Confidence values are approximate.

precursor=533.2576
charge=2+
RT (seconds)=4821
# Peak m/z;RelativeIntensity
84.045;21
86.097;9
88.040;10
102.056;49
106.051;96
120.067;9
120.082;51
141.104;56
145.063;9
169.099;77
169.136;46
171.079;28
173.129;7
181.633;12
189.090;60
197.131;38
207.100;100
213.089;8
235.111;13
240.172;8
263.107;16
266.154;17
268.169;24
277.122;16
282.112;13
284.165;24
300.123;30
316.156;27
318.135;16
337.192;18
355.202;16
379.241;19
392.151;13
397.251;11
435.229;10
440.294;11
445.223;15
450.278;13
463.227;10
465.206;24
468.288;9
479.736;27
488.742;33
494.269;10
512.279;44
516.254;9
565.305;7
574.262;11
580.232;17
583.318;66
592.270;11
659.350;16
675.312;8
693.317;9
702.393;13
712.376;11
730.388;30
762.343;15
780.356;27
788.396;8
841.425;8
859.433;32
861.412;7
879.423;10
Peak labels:
| m/z | ion |
|---|---|
| 106.05 | y1 +S |
| 207.10 | y2 +T |
| 169.10 | b2 +AP |
| 268.17 | b3 +V |
| 355.20 | b4 +S |
| 468.29 | b5 +L |
| 583.32 | b6 +D |
| 730.39 | b7 +F |
| 859.43 | b8 +E |
| 88.04 | y1-H2O |
| 189.09 | y2-H2O |
| 318.14 | y3-H2O |
| 465.21 | y4-H2O |
| 580.23 | y5-H2O |
| 693.32 | y6-H2O |
| 780.36 | y7-H2O |
| 879.42 | y8-H2O |
| 337.19 | b4-H2O |
| 450.28 | b5-H2O |
| 565.31 | b6-H2O |
| 712.38 | b7-H2O |
| 841.43 | b8-H2O |
| 141.10 | a2 |
| 240.17 | a3 |
| 440.29 | a5 |
| 702.39 | a7 |
| 169.14 | internal PV-CO |
| 197.13 | internal PV |
| 235.11 | internal DF-CO |
| 263.11 | internal DF |
| 266.15 | internal PVS-H2O |
| 277.12 | internal FE |
| 284.17 | internal PVS |
| 316.16 | internal SLD |
| 392.15 | internal DFE |
| 397.25 | internal PVSL |
| 463.23 | internal SLDF |
| 512.28 | internal PVSLD |
| 659.35 | internal PVSLDF |
| 84.05 | Imm-E-H2O |
| 86.10 | Imm-L/I |
| 102.06 | Imm-E |
| 120.08 | Imm-F |
ID: APVSLDFETS [almost certain, 99%]
PTMs: none; Formula: C47H72N10O18; Calculated mass: 1064.5026 Da; Explained intensity: 80%; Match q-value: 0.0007; Protein: Ketol-acid reductoisomerase, chloroplastic (At3g58610, Q05758); Residues: 76-85; Species: Arabidopsis thaliana; Stretches of unproven order: A1-P2

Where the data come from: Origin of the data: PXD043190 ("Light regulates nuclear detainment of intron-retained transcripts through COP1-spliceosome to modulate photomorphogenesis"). organism=Arabidopsis thaliana. The sample: genotype: DCS2 overexpression (YFP tag); treatment: immunoprecipitation bait DCS2 (YFP tag). The digestion used trypsin. Note that the data were acquired on Orbitrap Fusion with HCD fragmentation.